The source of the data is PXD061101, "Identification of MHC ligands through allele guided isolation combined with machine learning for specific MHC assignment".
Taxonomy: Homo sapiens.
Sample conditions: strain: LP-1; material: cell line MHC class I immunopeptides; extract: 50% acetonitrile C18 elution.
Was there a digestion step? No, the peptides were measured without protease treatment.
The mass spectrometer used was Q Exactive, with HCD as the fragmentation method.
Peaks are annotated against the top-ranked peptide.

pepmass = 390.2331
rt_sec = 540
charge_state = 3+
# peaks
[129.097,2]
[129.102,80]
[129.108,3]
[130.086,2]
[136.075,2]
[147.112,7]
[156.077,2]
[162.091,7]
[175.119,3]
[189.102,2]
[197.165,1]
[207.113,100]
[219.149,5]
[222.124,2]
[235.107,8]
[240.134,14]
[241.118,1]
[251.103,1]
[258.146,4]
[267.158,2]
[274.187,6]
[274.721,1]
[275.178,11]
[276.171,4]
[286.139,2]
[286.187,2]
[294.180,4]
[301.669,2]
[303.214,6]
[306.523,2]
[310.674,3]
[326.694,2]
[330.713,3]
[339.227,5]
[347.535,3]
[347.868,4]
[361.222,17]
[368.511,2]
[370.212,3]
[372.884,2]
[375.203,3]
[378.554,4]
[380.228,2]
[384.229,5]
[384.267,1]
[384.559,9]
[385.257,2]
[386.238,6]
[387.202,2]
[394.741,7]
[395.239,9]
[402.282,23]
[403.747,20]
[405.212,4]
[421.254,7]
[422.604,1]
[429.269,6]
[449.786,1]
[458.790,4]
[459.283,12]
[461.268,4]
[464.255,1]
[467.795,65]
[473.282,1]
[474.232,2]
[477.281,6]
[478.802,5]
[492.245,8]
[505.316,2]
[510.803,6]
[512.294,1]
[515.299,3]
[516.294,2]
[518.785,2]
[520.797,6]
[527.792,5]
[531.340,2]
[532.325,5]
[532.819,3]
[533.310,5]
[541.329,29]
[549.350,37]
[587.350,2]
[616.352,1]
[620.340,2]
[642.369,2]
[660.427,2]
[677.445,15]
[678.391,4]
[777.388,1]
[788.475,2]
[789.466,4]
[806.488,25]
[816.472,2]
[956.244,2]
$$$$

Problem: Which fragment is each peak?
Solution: y1 at 147.112, y2 at 303.214, y3 at 402.282, y4 at 549.350, y4++ at 275.178, y5 at 677.445, y5++ at 339.227, y6 at 806.488, y6++ at 403.747, y7++ at 467.795, y8++ at 541.329, y8+++ at 361.222, b2 at 235.107, b4 at 492.245, b5 at 620.340, b5++ at 310.674, y1-H2O at 129.102, y1-NH3 at 130.086, y2-NH3 at 286.187, y3-NH3 at 385.257, y4-H2O at 531.340, y4-NH3 at 532.325, y5-NH3++ at 330.713, y6-H2O at 788.475, y6-NH3 at 789.466, y6-H2O++ at 394.741, y6-NH3++ at 395.239, y7-H2O++ at 458.790, y7-NH3++ at 459.283, y8-NH3++ at 532.819, b4-H2O at 474.232, b5-H2O++ at 301.669, b6-H2O++ at 375.203, a2 at 207.113, precursor-H2O+++ at 384.229, precursor-NH3+++ at 384.559, int(KE-H2O) at 240.134, int(KE) at 258.146, int(FK) at 276.171, int(KEK) at 386.238, int(FKE-H2O) at 387.202, int(FKE) at 405.212, int(FKEK) at 533.310

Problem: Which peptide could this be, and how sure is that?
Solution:
1. SFKEKFVRK 0.99